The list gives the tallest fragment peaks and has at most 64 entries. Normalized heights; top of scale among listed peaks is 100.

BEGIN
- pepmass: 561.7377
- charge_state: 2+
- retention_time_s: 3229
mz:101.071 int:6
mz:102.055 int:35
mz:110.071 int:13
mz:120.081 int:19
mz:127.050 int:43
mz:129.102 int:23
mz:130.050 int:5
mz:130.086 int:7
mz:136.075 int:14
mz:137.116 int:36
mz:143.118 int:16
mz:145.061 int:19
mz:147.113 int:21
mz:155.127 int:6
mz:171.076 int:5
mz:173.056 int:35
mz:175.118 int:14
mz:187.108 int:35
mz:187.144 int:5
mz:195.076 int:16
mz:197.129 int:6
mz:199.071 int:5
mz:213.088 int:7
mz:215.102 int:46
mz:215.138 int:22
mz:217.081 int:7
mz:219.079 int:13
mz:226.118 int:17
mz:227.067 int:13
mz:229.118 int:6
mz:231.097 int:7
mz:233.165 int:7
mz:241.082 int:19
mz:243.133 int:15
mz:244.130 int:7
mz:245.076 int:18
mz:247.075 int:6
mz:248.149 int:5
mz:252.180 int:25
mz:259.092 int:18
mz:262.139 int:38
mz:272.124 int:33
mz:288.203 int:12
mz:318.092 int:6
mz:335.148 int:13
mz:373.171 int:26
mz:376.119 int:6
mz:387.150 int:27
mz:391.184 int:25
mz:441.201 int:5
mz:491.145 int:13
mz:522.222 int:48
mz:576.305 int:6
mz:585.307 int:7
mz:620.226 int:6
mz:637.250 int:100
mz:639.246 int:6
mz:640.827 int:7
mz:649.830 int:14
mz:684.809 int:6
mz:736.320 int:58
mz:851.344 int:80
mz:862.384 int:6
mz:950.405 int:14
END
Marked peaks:
147.113: y1+ +K
262.139: y2+ +D
391.184: y3+ +E
522.222: y4+ +M
637.250: y5+ +N(deam)
736.320: y6+ +V
851.344: y7+ +D
950.405: y8+ +V
173.056: b2+ +GD
272.124: b3+ +V
387.150: b4+ +D
129.102: y1-H2O+
130.086: y1-NH3+
373.171: y3-H2O+
620.226: y5-NH3+
145.061: a2+
244.130: a3+
187.108: int DV-CO
215.102: int DV
217.081: int ED-CO
219.079: int N(deam)M-CO
227.067: int ED-H2O
245.076: int ED
247.075: int N(deam)M
376.119: int N(deam)ME
491.145: int N(deam)MED
102.055: immonium E
First choice: GDVDVN(deam)MEDK
Confidence in the match: 99%
Lower-ranked matches: n/a
Modifications: deamidation on N6
Molecular formula: C44H71N11O21S
Theoretical neutral mass: 1121.4547 Da
Error: +5.5 ppm
Bonds covered: 8 of 9
From protein: 1-phosphatidylinositol 4,5-bisphosphate phosphodiesterase gamma-2 (PLCG2, P16885)
Location: 462-471
Neutral mass: 1121.461 Da

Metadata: The sample is from Homo sapiens. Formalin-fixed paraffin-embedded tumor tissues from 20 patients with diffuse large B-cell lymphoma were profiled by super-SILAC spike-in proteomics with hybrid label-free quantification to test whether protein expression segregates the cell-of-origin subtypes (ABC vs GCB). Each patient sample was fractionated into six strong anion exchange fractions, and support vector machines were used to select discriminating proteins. Sample conditions: material: formalin-fixed paraffin-embedded tumor tissue; clinical group: diffuse large B-cell lymphoma; mixed: patient tumor and super-SILAC cell line standard; extract: tryptic peptides, strong anion exchange fractionation. The protease here was trypsin. Note that fragmentation was by HCD.